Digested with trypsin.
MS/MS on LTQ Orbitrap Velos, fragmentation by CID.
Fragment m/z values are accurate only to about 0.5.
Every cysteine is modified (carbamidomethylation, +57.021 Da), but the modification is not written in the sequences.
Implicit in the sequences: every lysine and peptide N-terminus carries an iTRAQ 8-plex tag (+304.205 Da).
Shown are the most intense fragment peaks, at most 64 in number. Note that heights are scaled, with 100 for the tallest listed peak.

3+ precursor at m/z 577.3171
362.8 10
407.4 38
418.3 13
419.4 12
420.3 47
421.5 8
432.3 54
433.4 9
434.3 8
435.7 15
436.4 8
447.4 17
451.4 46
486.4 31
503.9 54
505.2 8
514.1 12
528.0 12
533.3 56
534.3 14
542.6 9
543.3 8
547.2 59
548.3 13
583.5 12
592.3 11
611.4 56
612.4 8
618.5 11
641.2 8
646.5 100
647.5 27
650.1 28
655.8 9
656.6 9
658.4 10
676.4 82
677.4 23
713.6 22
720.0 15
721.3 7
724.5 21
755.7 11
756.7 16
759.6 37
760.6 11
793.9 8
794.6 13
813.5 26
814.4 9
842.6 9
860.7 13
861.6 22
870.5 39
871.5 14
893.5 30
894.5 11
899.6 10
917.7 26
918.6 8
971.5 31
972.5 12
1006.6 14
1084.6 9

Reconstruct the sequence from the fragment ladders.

Precursor record: m/z 577.3171 | charge 3+ | neutral mass 1728.929 Da.

y series from the C-terminal end, starting value H2O + H+ (19.018):
y ion 432.3: +413.3 = a gap (residues unknown)
y ion 547.2: +114.9 = D
y ion 676.4: +129.2 = E
y ion 813.5: +137.1 = H
y ion 870.5: +57.0 = G
y ion 971.5: +101.0 = T
y ion 1084.6: +113.1 = L/I
The last y ion falls 645.3 short of MH+, which corresponds to a gap (residues unknown)

Reading from the N-terminal end, the b series starts at a proton (1.007):
b1 420.3: +419.3 = D with the terminal +304.21
b2 533.3: +113.0 = L/I
b3 646.5: +113.2 = L/I
b4 759.6: +113.1 = L/I
b5 860.7: +101.1 = T
b6 917.7: +57.0 = G

Putting the steps together: DLLLTGHED[413.3 Da]. This is not a full sequence. Any L could be I.

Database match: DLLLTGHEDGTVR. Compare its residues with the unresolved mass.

Gap 413.3 -> GTVR (413.239)
Its calculated mass is 1728.931 Da, and the precursor gives 1728.929.

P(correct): 99%
Marked peaks: 407.4 is y7²⁺, 420.3 is b1, 421.5 is b1 M+1, 432.3 is y4, 433.4 is y4 M+1, 435.7 is y8²⁺, 486.4 is y9²⁺, 528.0 is b7²⁺, 533.3 is b2, 534.3 is b2 M+1, 547.2 is y5, 548.3 is y5 M+1, 583.5 is b8-H2O²⁺, 618.5 is a3, 646.5 is b3, 647.5 is b3 M+1, 650.1 is b9²⁺, 655.8 is y12²⁺, 676.4 is y6, 677.4 is y6 M+1, 720.0 is b11-H2O²⁺, 759.6 is b4, 760.6 is b4 M+1, 813.5 is y7, 814.4 is y7 M+1, 842.6 is b5-H2O, 860.7 is b5, 870.5 is y8, 871.5 is y8 M+1, 899.6 is b6-H2O, 917.7 is b6, 918.6 is b6 M+1, 971.5 is y9, 972.5 is y9 M+1, 1084.6 is y10